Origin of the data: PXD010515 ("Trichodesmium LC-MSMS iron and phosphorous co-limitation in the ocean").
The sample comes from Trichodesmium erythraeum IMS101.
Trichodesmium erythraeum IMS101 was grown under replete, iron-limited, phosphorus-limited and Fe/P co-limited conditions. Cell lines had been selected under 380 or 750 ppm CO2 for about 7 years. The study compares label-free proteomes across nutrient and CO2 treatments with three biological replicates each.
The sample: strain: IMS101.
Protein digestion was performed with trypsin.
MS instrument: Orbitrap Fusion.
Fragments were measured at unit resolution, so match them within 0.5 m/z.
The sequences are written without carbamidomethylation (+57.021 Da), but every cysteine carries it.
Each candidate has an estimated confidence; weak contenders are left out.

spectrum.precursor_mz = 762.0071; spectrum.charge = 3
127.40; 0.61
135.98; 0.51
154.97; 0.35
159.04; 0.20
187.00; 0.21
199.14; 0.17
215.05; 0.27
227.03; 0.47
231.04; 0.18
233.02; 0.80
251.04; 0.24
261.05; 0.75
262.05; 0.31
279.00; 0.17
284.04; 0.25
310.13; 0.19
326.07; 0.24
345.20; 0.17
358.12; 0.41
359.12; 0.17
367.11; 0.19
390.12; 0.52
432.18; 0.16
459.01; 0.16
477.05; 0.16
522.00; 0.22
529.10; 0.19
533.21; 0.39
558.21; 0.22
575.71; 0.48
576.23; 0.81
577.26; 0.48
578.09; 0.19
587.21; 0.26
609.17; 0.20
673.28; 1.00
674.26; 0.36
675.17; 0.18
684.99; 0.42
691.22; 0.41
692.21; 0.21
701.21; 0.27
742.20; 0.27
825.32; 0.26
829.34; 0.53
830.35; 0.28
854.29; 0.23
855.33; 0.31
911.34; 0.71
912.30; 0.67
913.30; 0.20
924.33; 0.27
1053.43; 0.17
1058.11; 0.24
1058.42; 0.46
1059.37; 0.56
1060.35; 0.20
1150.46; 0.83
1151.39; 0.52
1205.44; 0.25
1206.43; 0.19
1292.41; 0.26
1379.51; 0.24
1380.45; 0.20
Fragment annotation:
y2	262.05
y3	390.12
y4	576.23
y5	691.22
y6	854.29
y7	911.34
y8	1058.42
y9	1205.44
y10	1292.41
y11	1379.51
y13^2	829.34
b2	154.97
b3	284.04
b7	742.20
b15^2	855.33
y4-18	558.21
y5-18	673.28
b4-18	367.11
b6-18	609.17
Y immonium	135.98
W immonium	159.04
y5-18 iso1	674.26
y5 iso1	692.21
y9 iso1	1206.43
y11 iso1	1380.45
Assignment: GPETLEDYSSFFGYDWKDK, probability 99%
Mods: none | Formula: C106H142N22O35 | Calculated mass: 2283.0008 Da | Error: -0.6 ppm | Explained intensity: 42% | Bond coverage: 14 of 18 | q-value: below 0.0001